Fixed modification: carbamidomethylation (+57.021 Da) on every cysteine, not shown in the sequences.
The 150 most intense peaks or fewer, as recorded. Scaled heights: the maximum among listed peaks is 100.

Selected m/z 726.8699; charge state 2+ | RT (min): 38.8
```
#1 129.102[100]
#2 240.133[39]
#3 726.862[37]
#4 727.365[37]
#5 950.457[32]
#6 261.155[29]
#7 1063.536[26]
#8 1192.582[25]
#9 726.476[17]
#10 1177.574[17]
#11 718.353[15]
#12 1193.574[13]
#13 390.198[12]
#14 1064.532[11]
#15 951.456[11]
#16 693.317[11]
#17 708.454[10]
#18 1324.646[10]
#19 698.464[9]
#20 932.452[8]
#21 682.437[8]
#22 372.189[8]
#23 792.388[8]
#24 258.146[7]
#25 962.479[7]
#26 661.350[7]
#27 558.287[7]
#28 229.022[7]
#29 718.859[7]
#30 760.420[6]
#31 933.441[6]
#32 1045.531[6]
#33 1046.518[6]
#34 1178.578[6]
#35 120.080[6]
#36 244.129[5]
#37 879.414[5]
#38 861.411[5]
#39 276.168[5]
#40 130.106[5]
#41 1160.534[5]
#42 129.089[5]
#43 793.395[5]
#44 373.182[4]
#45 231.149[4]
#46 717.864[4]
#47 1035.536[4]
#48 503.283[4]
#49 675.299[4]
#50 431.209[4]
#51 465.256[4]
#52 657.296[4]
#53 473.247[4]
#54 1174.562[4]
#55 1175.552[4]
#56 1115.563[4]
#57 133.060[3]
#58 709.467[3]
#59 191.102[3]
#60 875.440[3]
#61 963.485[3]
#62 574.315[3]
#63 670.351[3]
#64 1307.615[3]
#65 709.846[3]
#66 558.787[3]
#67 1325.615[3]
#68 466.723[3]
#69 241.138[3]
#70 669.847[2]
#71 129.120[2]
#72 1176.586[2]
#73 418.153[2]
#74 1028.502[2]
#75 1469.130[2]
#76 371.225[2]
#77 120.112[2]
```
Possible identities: {"KFNTSDVSAIEKN": "99%"}
Chemical formula: C62H101N17O23 | Mass error: -0.3 ppm | Matched intensity: 57% | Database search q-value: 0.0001 | Stretches of unproven order: N3-T4
What each peak is:
y1: 133.06
y2: 261.16
y3: 390.20
y4: 503.28
y5: 574.32
y6: 661.35
y7: 760.42
y8: 875.44
y9: 962.48
y11: 1177.57
y12: 1324.65
b2: 276.17
b6: 693.32
b7: 792.39
b8: 879.41
b9: 950.46
b10: 1063.54
b11: 1192.58
y2-NH3: 244.13
y3-H2O: 372.19
y11-NH3: 1160.53
y12-NH3: 1307.62
b3-NH3: 373.18
b4-H2O: 473.25
b6-H2O: 675.30
b8-H2O: 861.41
b8-H2O++: 431.21
b9-H2O: 932.45
b9-NH3: 933.44
b9-H2O++: 466.72
b10-H2O: 1045.53
b10-NH3: 1046.52
b11-H2O: 1174.56
prec-H2O++: 717.86
prec-NH3++: 718.35
int EK-H2O: 240.13
int EK: 258.15
int IEK: 371.23
int NTSD: 418.15
F immonium: 120.08
int EK-H2O M+1: 241.14
prec-NH3++ M+1: 718.86
b7 M+1: 793.40
b9 M+1: 951.46
y9 M+1: 963.49
b10 M+1: 1064.53
y11 M+1: 1178.58

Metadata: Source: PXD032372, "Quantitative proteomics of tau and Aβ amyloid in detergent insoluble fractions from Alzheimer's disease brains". The sample derives from Homo sapiens. Conditions of this sample: material: frontal cortex; clinical group: Alzheimer's disease. Protease: Lys-N. Mass spectrometer Orbitrap Eclipse, fragmentation HCD.